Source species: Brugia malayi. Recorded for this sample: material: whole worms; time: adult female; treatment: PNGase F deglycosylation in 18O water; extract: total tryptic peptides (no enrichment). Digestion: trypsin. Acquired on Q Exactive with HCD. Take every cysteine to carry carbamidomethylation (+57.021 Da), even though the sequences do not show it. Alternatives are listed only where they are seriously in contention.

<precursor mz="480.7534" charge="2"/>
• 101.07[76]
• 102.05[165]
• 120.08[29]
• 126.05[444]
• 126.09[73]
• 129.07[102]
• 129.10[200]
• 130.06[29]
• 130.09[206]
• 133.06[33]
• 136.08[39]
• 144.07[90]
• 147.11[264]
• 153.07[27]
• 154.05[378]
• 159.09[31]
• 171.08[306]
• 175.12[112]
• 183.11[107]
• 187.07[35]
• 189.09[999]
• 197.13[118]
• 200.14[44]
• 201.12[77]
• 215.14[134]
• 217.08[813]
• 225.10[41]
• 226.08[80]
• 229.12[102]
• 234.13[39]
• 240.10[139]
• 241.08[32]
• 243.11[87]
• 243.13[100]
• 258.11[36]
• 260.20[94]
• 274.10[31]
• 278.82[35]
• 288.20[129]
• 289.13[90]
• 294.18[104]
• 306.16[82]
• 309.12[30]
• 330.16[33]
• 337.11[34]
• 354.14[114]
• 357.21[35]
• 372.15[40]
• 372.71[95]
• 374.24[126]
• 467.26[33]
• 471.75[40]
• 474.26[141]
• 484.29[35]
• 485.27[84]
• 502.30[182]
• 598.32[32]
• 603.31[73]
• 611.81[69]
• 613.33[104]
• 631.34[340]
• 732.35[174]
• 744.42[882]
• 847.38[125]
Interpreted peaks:
| m/z | ion |
|---|---|
| 189.09 | a2+ |
| 744.42 | y6+ |
| 217.08 | b2+ |
| 631.34 | y5+ |
| 147.11 | y1+ |
| 130.09 | y1-NH3+ |
| 129.10 | y1-H2O+ |
| 502.30 | y4+ |
| 102.05 | E immonium |
| 240.10 | internal EQ-H2O |
| 215.14 | internal EL-CO |
| 374.24 | y3+ |
| 354.14 | internal EQN-H2O |
| 613.33 | y5-H2O+ |
| 243.13 | internal EL |
| 372.71 | y6++ |
| 260.20 | y2+ |
| 243.11 | internal QN |
| 485.27 | y4-NH3+ |
| 101.07 | Q immonium |
| 471.75 | precursor-H2O++ |
| 372.15 | internal EQN |
| 258.11 | internal EQ |
| 357.21 | y3-NH3+ |
| 484.29 | y4-H2O+ |
| 330.16 | b3+ |
Assignment: SELEQNLK [confident]
Modified residues: none
Error: -0.1 ppm
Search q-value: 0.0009
Source protein: TAR DNA-binding protein 43 N-terminal domain-containing protein (Bm9363, A0A4E9F1C6)
Residues: 1649-1656
Taxon: Brugia malayi
Measured neutral mass: 959.492 Da
Order not fixed by the main ion series: S1-E2